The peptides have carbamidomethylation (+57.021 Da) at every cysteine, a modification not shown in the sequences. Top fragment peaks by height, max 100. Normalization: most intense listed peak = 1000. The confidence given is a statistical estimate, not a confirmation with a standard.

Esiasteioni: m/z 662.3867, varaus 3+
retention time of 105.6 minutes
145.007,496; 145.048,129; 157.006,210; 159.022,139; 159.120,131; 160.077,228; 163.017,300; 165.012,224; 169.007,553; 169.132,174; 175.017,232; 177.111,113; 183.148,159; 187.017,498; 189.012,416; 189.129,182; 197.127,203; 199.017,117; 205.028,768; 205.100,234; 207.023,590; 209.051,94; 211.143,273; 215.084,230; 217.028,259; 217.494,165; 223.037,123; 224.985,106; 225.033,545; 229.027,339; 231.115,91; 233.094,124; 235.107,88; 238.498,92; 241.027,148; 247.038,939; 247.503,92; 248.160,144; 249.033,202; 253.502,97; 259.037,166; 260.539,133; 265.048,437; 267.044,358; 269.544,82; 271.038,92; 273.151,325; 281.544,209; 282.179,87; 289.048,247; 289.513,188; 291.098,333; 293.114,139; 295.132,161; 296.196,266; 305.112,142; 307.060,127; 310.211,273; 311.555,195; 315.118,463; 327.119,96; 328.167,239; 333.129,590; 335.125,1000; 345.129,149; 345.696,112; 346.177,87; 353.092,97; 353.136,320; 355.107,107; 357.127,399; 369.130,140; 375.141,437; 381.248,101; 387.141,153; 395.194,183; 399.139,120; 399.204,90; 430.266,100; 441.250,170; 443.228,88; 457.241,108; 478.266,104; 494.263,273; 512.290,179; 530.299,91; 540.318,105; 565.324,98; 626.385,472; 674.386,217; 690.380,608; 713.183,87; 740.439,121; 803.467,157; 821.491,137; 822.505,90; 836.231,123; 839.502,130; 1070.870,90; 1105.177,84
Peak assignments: 248.16 is y2, 395.19 is y3, 494.26 is y4, 690.38 is y6, 345.70 is y6++, 803.47 is y7, 233.09 is b2, 346.18 is b3, 530.30 is b5, 740.44 is b7, 839.50 is b8, 430.27 is y4-CH4SO, 626.39 is y6-CH4SO, 565.32 is y10-NH3++, 215.08 is b2-H2O, 328.17 is b3-H2O, 441.25 is b4-H2O, 512.29 is b5-H2O, 821.49 is b8-H2O, 205.10 is a2
Best hit: MTILAPIVMVLLPVVM[Oxidation]TK
How sure: strong, 90%
Chemical formula: C92H165N19O22S3 | Monoisotopic mass: 1984.1539 Da | Precursor mass error: -7.9 ppm | Matched intensity: 17% | Backbone bonds with an ion: 10 of 17 | Species: Nitrospira moscoviensis | Measured neutral mass: 1984.138 Da | Order taken from the database: M1-T2, L4-A5, P6-I7, M9-L11, P13-V14, T17-K18

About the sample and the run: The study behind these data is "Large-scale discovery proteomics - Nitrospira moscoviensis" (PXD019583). organism=Nitrospira moscoviensis. Recorded for this sample: run type: fraction series; strain: M-1; genome: NZ_CP011801.1; material: cells; medium: NOB mineral salts medium with nitrite; setting: membrane bioreactor, steady state; extract: soluble protein fraction, high pH reversed-phase fractionated; fraction: high pH fraction 8. Digestion was done with trypsin. These spectra were measured on Q Exactive.